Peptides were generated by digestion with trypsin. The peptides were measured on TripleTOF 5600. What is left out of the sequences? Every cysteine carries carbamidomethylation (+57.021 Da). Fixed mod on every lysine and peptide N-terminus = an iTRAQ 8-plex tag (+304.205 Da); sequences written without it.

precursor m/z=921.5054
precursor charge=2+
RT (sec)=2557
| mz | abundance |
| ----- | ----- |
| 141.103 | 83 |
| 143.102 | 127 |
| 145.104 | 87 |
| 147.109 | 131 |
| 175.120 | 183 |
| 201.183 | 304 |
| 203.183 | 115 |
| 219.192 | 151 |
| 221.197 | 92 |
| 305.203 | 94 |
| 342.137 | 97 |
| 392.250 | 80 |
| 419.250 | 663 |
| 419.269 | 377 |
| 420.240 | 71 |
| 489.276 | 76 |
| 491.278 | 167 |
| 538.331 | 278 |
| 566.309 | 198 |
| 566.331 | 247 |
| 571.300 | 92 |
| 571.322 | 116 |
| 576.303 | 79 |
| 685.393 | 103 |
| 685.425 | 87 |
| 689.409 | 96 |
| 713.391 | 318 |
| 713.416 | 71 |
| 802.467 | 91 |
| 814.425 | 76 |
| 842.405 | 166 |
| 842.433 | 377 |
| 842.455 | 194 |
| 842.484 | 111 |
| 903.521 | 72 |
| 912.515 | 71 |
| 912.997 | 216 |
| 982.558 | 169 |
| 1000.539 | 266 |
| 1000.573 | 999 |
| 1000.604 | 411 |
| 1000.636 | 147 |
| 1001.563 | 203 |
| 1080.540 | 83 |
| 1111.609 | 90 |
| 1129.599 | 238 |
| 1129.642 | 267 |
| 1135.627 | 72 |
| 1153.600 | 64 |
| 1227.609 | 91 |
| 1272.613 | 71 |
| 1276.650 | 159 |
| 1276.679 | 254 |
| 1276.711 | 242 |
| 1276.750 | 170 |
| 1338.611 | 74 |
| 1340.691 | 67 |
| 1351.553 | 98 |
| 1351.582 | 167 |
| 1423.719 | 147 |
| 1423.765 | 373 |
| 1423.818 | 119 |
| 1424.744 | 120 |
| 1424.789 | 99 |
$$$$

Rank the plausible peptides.
  NFFEPTLLSNVTR	secure, 99%

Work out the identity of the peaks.
1000.573 [y9]; 419.250 [b1]; 842.433 [b4]; 1423.765 [y12]; 713.391 [b3]; 538.331 [a2]; 1129.642 [y10]; 1276.679 [y11]; 566.331 [b2]; 912.997 [parent-17^2]; 175.120 [y1]; 982.558 [y9-18]; 685.393 [a3]; 802.467 [y7]; 1111.609 [y10-18]; 576.303 [y5]; 489.276 [y4]; 1135.627 [b7-18]; 903.521 [y8]; 912.515 [parent-18^2]; 1153.600 [b7]

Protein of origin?
Succinate-semialdehyde dehydrogenase (ALDH5A1, A0ABI7ZDB1), residues 406 to 418.

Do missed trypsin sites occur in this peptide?
Zero missed sites.

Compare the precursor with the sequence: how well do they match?
-1.5 ppm, based on a calculated m/z of 921.5068.